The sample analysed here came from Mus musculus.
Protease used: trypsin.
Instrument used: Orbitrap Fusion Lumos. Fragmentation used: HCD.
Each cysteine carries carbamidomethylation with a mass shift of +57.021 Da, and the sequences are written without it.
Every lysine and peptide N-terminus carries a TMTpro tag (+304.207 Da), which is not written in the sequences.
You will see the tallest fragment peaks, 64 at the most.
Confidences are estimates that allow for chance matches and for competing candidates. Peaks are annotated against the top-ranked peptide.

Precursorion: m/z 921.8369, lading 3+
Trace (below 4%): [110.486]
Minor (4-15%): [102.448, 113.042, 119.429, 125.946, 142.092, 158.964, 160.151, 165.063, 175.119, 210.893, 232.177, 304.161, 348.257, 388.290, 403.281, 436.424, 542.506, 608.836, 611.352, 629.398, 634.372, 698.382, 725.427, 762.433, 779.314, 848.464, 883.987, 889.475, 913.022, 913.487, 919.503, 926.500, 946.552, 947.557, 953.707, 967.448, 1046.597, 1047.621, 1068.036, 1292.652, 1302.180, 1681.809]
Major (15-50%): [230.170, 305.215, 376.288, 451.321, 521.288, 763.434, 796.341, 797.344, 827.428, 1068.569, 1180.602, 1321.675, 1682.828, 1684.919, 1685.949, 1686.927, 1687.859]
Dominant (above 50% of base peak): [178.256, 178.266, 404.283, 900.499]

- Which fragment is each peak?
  [(305.215, "whole tag"), (376.288, "a1"), (404.283, "b1"), (451.321, "y1"), (611.352, "y2"), (629.398, "b3"), (698.382, "y3"), (725.427, "b8++"), (827.428, "y4"), (848.464, "b10++"), (883.987, "b11++"), (919.503, "b12++"), (926.500, "y5"), (1068.569, "y7"), (1180.602, "y16++")]

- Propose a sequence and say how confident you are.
  VPQSTKAEMDAAVESCK
Confidence: almost certain, 99%
Likely interfering peptide: TDIQIAVPSGCYGR [z=2] - y1 175.119, b2 521.288, b3 634.372, b4 762.433, y7 796.341, b6 946.552